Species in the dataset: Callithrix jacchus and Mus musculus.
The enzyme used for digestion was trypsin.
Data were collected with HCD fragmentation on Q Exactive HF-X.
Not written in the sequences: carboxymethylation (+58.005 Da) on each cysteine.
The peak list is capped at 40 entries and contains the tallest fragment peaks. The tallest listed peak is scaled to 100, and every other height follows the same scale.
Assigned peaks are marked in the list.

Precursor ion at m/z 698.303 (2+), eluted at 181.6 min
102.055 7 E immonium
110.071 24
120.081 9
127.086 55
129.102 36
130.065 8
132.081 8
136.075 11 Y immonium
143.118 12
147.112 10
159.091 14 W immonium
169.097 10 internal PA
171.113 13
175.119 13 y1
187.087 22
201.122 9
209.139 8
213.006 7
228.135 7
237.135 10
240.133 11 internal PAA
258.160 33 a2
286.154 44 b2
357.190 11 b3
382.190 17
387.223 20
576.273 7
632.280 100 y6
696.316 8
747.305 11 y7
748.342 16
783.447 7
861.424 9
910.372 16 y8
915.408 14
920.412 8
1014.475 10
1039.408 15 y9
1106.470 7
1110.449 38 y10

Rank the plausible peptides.
VWAEYDPAACGR (almost certain)

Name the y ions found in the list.
y1, y6, y7, y8, y9 and y10.

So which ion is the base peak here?
The m/z 632.280 peak is y6, meaning the last 6 residues (PAACGR), charge 1+.

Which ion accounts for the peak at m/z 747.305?
Identity of m/z 747.305: y7 - the last 7 residues (DPAACGR), charge 1+.